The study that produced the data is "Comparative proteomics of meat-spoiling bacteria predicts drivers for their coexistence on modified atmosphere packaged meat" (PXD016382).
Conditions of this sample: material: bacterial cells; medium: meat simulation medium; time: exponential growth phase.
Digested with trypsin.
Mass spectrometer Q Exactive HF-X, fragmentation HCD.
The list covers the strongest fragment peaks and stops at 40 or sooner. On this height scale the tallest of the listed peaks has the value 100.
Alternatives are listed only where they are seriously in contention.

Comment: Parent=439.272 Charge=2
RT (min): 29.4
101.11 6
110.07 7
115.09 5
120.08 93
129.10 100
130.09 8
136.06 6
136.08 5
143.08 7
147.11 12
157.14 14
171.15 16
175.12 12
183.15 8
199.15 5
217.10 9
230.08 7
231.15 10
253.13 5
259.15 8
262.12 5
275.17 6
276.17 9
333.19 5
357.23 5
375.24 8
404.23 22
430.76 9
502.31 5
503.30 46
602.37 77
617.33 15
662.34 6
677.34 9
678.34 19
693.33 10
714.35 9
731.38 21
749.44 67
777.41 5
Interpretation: KFVVATGR (firm, 99%)
Modified residues: none
Bonds covered: 6 of 7
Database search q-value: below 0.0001
Precursor neutral mass: 876.529 Da
Peak assignments: 101.11 -> a1, 120.08 -> immonium F, 171.15 -> internal-VV-28, 175.12 -> y1, 199.15 -> internal-VV, 259.15 -> b2-17, 276.17 -> b2, 333.19 -> y3, 357.23 -> b3-18, 375.24 -> b3, 404.23 -> y4, 430.76 -> p-17^2, 503.30 -> y5, 602.37 -> y6, 749.44 -> y7